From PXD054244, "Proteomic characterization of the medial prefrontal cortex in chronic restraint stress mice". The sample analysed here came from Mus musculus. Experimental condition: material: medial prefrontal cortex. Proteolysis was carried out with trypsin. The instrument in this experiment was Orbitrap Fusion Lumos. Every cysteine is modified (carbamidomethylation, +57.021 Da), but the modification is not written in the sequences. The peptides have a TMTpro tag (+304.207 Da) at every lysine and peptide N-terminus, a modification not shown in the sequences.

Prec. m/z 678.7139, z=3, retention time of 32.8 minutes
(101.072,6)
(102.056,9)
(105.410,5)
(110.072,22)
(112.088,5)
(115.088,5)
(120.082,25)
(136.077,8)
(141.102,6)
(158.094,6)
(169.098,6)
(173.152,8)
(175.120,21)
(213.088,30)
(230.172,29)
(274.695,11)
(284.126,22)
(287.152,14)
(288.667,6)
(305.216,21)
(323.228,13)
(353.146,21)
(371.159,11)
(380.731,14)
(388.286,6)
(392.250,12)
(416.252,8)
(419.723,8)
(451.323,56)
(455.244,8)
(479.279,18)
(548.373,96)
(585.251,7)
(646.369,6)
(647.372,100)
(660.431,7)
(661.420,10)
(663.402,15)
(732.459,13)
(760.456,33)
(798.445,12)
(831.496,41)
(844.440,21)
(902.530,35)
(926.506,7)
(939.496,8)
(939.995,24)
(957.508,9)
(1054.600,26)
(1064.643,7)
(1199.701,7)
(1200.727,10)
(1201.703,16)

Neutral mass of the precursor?
That works out to 2033.120 Da: (m/z − 1.00728) × 3.

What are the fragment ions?
y1 451.32
y2 548.37
y2^2 274.70
y3 663.40
b1 392.25
b2 479.28
b4 647.37
b5 760.46
b6 831.50
b7 902.53
y3-NH3 646.37
y5-H2O^2 416.25
a5 732.46
internal PA-CO 141.10
internal PA 169.10
internal PD 213.09
internal APD 284.13
internal PDAS 371.16
internal PDASVD 585.25
tag ion 305.22

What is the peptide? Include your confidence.
SSPALAAPDASVDPK
How sure: strong, 90%

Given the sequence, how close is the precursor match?
The calculated m/z equals 678.7169; accordingly, the error equals -4.5 ppm.